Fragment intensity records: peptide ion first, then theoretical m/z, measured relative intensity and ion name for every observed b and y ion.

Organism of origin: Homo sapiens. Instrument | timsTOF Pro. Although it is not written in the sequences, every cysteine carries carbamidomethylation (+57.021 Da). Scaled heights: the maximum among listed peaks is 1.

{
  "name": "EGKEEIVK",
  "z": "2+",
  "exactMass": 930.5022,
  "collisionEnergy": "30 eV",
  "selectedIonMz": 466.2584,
  "moz": [246.181,444.209,488.308,573.251,617.350,686.336,802.467],
  "int": [0.83,0.62,1.00,0.80,0.72,0.82,0.42],
  "annotation": ["y2","b4","y4","b5","y5","b6","y7"]
}

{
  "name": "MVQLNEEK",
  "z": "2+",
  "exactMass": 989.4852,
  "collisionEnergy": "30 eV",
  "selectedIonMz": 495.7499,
  "moz": [405.198,519.241,632.325,715.344,760.384,859.452],
  "int": [0.89,0.52,0.88,0.44,1.00,0.47],
  "annotation": ["y3","y4","y5","b6","y6","y7"]
}

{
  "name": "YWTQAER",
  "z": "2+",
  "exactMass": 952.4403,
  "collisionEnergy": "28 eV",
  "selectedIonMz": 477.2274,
  "moz": [304.162,350.150,451.198,503.257,604.305,790.384],
  "int": [0.76,0.62,0.49,1.00,0.97,0.55],
  "annotation": ["y2","b2","b3","y4","y5","y6"]
}

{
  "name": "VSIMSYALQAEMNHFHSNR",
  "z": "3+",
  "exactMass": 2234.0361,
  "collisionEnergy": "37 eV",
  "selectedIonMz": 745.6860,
  "moz": [431.232,456.215,513.253,518.264,521.735,621.775,660.321,685.805,742.347,777.865,797.380,859.397,902.913,911.423,968.433,1024.975,1042.464,1068.491,1171.506,1242.543,1370.602],
  "int": [0.17,0.59,0.28,0.17,0.60,0.87,0.69,0.76,0.48,0.78,0.30,0.51,0.60,1.00,0.52,0.55,0.23,0.31,0.45,0.36,0.33],
  "annotation": ["b4","y7++","y4","b5","y8++","y10++","y5","y11++","y12++","y13++","y6","y14++","y15++","y7","y16++","y17++","y8","y18++","y9","y10","y11"]
}

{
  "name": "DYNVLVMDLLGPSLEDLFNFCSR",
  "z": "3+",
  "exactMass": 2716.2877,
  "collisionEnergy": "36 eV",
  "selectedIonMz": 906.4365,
  "moz": [262.151,279.098,393.140,422.182,492.209,569.250,605.293,683.293,704.361,742.846,771.356,830.361,835.402,884.440,941.954,943.445,950.429,1007.474,1057.008,1058.472,1063.513,1113.550,1176.597,1187.515,1233.618,1541.705],
  "int": [0.57,0.41,0.59,0.55,0.41,0.36,0.53,0.45,0.81,0.63,0.63,0.89,1.00,0.25,0.68,0.46,0.37,0.73,0.69,0.22,0.79,0.40,0.51,0.34,0.15,0.44],
  "annotation": ["y2","b2","b3","y3","b4","y4","b5","y5","b6","y12++","y13++","y6","b7","y15++","y16++","y7","b8","y17++","y18++","y8","b9","y19++","b10","y9","b11","y13"]
}